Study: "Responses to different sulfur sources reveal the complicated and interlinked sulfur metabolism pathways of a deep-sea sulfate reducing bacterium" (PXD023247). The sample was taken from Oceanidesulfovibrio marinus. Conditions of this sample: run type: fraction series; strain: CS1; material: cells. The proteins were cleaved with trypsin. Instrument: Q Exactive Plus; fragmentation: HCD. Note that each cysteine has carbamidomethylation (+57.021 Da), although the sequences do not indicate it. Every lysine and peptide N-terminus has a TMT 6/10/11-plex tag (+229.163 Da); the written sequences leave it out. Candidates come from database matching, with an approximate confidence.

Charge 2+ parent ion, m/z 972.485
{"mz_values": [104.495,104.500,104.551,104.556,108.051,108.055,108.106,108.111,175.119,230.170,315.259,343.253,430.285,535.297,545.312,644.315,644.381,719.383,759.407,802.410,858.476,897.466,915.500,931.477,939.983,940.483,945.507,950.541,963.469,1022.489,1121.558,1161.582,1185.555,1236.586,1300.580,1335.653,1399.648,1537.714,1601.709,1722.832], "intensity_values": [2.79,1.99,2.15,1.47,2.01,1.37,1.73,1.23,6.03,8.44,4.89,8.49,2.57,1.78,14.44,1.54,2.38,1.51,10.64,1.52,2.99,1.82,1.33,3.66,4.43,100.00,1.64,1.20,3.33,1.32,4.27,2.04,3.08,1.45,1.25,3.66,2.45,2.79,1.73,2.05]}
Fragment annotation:
- 175.119: y1 +R
- 535.297: y4 +NFV
- 1185.555: y10
- 1300.580: y11 +D
- 1399.648: y12 +V
- 1601.709: y14 +SD
- 343.253: b1 +I
- 430.285: b2 +S
- 545.312: b3 +D
- 644.381: b4 +V
- 759.407: b5 +D
- 858.476: b6 +V
- 945.507: b7 +S
- 1161.582: b9 +SE
- 719.383: y6-CH4SO
- 1022.489: y9-CH4SO
- 1121.558: y10-CH4SO
- 1236.586: y11-CH4SO
- 1335.653: y12-CH4SO
- 1537.714: y14-CH4SO
- 315.259: a1
- 940.483: p-CH4SO^2
- 963.469: p-H2O^2
- 230.170: cleaved tag
Potential peptides: {"ISDVDVSSEM[Oxidation]TNFVR": "99%"}
Calculated mass: 1942.9509 Da; Share of listed intensity explained: 86%; Bond coverage: 10 of 14; Neutral mass: 1942.955 Da